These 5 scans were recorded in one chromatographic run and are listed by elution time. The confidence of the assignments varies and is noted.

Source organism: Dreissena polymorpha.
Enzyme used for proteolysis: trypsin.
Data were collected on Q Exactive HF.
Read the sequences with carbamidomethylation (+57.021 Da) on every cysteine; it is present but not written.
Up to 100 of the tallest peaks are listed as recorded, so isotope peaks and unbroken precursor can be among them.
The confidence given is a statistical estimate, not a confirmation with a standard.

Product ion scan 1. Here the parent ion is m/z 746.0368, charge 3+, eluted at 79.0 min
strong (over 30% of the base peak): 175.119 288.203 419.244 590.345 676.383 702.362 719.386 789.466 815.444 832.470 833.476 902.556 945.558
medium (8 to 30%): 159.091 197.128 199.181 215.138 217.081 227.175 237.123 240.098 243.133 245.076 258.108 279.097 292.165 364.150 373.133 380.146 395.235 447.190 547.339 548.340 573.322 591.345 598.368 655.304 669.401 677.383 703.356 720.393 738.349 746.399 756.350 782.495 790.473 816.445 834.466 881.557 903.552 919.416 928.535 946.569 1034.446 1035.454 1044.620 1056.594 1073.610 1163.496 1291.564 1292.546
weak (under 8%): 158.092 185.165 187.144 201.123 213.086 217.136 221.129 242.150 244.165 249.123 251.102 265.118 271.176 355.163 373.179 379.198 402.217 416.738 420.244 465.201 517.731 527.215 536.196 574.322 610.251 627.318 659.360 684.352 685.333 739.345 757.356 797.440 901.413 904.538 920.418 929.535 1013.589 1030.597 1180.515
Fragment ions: 175.119 y1 +R, 288.203 y2 +I, 419.244 y3 +M, 590.345 y4 +K(carb), 719.386 y5 +E, 832.470 y6 +L, 416.738 y6++, 945.558 y7 +L, 1073.610 y8 +Q, 292.165 b2 +YK, 379.198 b3 +S, 655.304 b5 +EF, 756.350 b6 +T, 919.416 b7 +Y, 1034.446 b8 +D, 517.731 b8++, 1163.496 b9 +E, 1291.564 b10 +Q, 158.092 y1-NH3, 271.176 y2-NH3, 402.217 y3-NH3, 573.322 y4-NH3, 702.362 y5-NH3, 815.444 y6-NH3, 928.535 y7-NH3, 1056.594 y8-NH3, 738.349 b6-H2O, 901.413 b7-H2O, 627.318 a5, 199.181 int(LL-CO), 215.138 int(LE-CO), 217.081 int(SE), 221.129 int(FT-CO), 227.175 int(LL), 237.123 int(TY-CO), 240.098 int(EQ-H2O), 242.150 int(QL), 243.133 int(LE), 245.076 int(DE), 249.123 int(FT), 251.102 int(YD-CO), 258.108 int(EQ), 265.118 int(TY), 279.097 int(YD), 364.150 int(SEF), 373.133 int(DEQ), 380.146 int(TYD), 465.201 int(SEFT), 527.215 int(FTYD), 536.196 int(YDEQ), 420.244 y3 13C, 574.322 y4-NH3 13C, 591.345 y4 13C, 720.393 y5 13C, 739.345 b6-H2O 13C, 757.356 b6 13C, 816.445 y6-NH3 13C, 833.476 y6 13C, 920.418 b7 13C, 929.535 y7-NH3 13C, 946.569 y7 13C, 1035.454 b8 13C
Putative peptide: YKSEFTYDEQLLEK(carb)MIR (90%)
Molecular formula: C100H154N24O32S

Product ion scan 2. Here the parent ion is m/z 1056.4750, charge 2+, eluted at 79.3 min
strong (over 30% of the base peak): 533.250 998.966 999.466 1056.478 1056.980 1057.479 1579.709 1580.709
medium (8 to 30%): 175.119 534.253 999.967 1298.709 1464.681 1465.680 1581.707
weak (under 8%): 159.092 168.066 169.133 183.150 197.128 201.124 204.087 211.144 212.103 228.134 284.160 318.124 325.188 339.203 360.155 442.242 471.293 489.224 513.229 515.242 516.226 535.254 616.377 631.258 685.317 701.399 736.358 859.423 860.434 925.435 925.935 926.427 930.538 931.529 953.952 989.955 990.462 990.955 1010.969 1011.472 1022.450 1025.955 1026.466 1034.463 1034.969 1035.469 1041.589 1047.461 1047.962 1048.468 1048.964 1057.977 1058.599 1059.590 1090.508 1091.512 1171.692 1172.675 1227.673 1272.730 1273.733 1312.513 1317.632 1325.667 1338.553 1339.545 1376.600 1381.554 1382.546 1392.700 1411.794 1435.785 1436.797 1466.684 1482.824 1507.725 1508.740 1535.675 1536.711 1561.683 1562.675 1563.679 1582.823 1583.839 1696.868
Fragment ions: nothing assigned
Putative peptide: unassigned

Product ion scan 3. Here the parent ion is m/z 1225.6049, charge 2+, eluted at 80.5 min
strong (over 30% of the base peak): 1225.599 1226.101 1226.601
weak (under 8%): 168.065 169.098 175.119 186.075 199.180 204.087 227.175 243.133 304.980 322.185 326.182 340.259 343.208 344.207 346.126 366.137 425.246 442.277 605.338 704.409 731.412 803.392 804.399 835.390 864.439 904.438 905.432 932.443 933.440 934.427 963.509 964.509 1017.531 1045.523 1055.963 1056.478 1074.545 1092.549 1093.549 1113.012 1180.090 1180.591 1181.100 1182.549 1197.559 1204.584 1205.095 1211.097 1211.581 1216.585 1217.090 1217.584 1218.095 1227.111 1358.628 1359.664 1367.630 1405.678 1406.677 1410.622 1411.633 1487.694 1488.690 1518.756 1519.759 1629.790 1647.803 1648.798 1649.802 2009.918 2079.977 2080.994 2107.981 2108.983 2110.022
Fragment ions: 175.119 y1 +R, 343.208 y3 +PA, 442.277 y4 +V, 605.338 y5 +Y, 704.409 y6 +V, 864.439 y7 +C, 963.509 y8 +V, 1092.549 y9 +E, 1405.678 y12 +PSE, 1518.756 y13 +I, 1647.803 y14 +E, 1055.963 y17++ +YYD(na), 227.175 b2 +LI, 340.259 b3 +L, 803.392 b6 +YYD(na), 932.443 b7 +E, 1045.523 b8 +I, 1487.694 b12, 2107.981 b17, 326.182 y3-NH3, 425.246 y4-NH3, 1074.545 y9-H2O, 1629.790 y14-H2O, 1211.581 b10-H2O, 199.180 a2, 904.438 a7, 1017.531 a8, 1216.585 precursor-H2O++, 1217.090 precursor-NH3++, 1225.599 precursor++, 169.098 int(PA), 243.133 int(EI), 346.126 int(SEE), 804.399 b6 13C, 933.440 b7 13C, 964.509 y8 13C, 1093.549 y9 13C, 1217.584 precursor-NH3++ 13C, 1218.095 precursor-NH3++ 13C2, 1226.101 precursor++ 13C, 1226.601 precursor++ 13C2, 1227.111 precursor++ 13C3, 1406.677 y12 13C, 1488.690 b12 13C, 1519.759 y13 13C, 1648.798 y14 13C, 1649.802 y14 13C2, 2108.983 b17 13C
Putative peptide: LILYYDEIPSEEVCVYVPAR, carrying a sodium ion in place of a proton (+21.982 Da) at an undetermined site (90%)
From protein: Alpha-macroglobulin receptor-binding domain-containing protein (DPMN_108714, A0A9D4K9B6) | Organism: Dreissena polymorpha

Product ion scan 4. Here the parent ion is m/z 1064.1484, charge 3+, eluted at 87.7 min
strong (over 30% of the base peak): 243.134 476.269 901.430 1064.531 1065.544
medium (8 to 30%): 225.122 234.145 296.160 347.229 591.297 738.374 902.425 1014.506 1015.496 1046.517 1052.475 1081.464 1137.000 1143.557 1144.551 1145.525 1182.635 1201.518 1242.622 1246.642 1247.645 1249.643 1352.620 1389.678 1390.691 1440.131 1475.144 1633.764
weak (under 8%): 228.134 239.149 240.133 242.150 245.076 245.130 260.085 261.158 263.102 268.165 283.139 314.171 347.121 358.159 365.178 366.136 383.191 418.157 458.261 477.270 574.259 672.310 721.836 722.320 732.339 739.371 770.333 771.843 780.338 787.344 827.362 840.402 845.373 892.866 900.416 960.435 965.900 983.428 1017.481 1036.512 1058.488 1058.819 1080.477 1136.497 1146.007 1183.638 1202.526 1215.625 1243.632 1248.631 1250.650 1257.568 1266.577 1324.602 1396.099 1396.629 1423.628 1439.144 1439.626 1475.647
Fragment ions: 234.145 y2 +SK, 347.229 y3 +L, 476.269 y4 +E, 591.297 y5 +D, 738.374 y6 +F, 1014.506 y8 +LY, 1143.557 y9 +E, 1242.622 y10 +V, 1389.678 y11 +F, 1633.764 y13 +ED, 1081.464 y17++, 1439.144 y24++, 243.134 b2 +EL, 314.171 b3 +A, 901.430 b9, 721.836 b13++, 1145.525 b20++, 458.261 y4-H2O, 1257.568 y20-NH3++, 225.122 b2-H2O, 296.160 b3-H2O, 383.191 b4-H2O, 770.333 b14-H2O++, 892.866 b16-NH3++, 965.900 b17-H2O++, 1136.497 b20-H2O++, 1137.000 b20-NH3++, 1058.488 precursor-NH3+++, 242.150 int(IQ), 245.076 int(DE), 263.102 int(DF), 347.121 int(SSGD), 358.159 int(DEL), 477.270 y4 13C, 739.371 y6 13C, 1058.819 precursor-NH3+++ 13C, 1144.551 y9 13C, 1243.632 y10 13C, 1390.691 y11 13C
Putative peptide: ELASSGDIQKFEVDEDFVELYFDELSK and a calcium ion in place of two protons (+37.947 Da), position not fixed by the fragments (90%)
From protein: Alpha-2-macroglobulin (DPMN_107739, A0A9D4K7I7) | Organism: Dreissena polymorpha

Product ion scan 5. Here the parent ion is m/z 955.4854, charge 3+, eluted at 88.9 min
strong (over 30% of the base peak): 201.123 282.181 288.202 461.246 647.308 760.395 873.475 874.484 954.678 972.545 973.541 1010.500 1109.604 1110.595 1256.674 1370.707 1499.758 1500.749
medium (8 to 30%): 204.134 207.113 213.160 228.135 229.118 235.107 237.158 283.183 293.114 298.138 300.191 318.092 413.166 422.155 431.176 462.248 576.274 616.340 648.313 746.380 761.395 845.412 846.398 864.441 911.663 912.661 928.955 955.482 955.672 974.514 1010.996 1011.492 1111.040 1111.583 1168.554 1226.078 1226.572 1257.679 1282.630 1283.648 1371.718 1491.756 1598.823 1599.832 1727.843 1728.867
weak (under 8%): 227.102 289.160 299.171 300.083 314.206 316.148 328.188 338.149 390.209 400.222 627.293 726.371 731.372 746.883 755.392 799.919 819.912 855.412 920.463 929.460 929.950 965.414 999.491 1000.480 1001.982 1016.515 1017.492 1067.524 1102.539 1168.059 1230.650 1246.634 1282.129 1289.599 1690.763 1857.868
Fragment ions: 289.160 y3 +GGR, 390.209 y4 +T, 461.246 y5 +A, 576.274 y6 +D, 647.308 y7 +A, 760.395 y8 +L, 873.475 y9 +I, 972.545 y10 +V, 1109.604 y11 +H, 1256.674 y12 +F, 1370.707 y13 +N, 1499.758 y14 +E, 1598.823 y15 +V, 799.919 y15++, 1727.843 y16 +E, 864.441 y16++, 928.955 y17++ +E, 1010.500 y18++ +Y, 1168.059 y21++ +DSL, 1282.129 y23++ +LD, 201.123 b2 +VT, 300.191 b3 +V, 1001.982 y18-NH3++, 282.181 b3-H2O, 213.160 int(VL), 229.118 int(LD), 293.114 int(YE), 298.138 int(DSL-H2O), 300.083 int(DDS-H2O), 314.206 int(TVL), 316.148 int(DSL), 318.092 int(DDS), 328.188 int(VLD), 422.155 int(YEE), 431.176 int(LDDS), 283.183 b3-H2O 13C, 462.248 y5 13C, 648.313 y7 13C, 761.395 y8 13C, 874.484 y9 13C, 929.460 y17++ 13C, 973.541 y10 13C, 1010.996 y18++ 13C, 1011.492 y18++ 13C2, 1168.554 y21++ 13C, 1257.679 y12 13C, 1282.630 y23++ 13C, 1371.718 y13 13C, 1500.749 y14 13C, 1599.832 y15 13C
Putative peptide: VTVLDDSLYEEVENFHVILADATGGR at M+2 (90%)
Molecular formula: C126H196N32O44 | From protein: Calx-beta domain-containing protein (DPMN_106530, A0A9D4K552) | Organism: Dreissena polymorpha